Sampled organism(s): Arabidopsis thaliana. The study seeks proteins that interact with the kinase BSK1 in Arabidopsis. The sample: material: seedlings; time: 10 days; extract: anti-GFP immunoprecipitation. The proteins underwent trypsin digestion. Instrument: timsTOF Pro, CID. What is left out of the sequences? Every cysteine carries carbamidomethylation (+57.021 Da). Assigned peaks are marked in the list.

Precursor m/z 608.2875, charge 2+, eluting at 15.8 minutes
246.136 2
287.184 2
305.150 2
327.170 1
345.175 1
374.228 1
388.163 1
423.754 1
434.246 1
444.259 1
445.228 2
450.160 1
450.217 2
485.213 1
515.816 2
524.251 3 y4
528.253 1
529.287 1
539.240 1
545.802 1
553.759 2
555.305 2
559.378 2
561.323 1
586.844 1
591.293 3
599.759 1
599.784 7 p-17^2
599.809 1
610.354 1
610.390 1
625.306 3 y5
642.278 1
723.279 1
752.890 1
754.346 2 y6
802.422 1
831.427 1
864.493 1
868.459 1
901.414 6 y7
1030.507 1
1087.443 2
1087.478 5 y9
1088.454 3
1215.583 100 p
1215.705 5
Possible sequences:
* KGEFETGYER (confidence 90%)
Monoisotopic mass: 1214.5568 Da | Mass error: +3.0 ppm | Share of listed intensity explained: 67% | Backbone bonds with an ion: 5 of 9